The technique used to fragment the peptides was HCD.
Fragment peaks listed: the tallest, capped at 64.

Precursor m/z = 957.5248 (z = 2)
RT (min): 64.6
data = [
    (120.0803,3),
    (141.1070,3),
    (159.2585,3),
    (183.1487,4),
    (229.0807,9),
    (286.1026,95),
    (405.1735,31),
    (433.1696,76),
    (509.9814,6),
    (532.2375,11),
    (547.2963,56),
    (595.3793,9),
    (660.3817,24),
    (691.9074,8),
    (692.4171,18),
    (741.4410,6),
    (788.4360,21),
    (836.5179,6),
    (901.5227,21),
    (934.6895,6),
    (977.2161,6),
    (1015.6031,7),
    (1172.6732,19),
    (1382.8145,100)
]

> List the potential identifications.
[+42.0106]-ADGFVPLGTLLQLPQFR (firm)

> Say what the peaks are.
imm(F) (120.0803); b2 (229.0807); b3 (286.1026); a4 (405.1735); b4 (433.1696); b5 (532.2375); y4 (547.2963); internal-PLGTLL (595.3793); y5 (660.3817); y12++ (691.9074); y13++ (741.4410); y6 (788.4360); y7 (901.5227); y10 (1172.6732); y12 (1382.8145)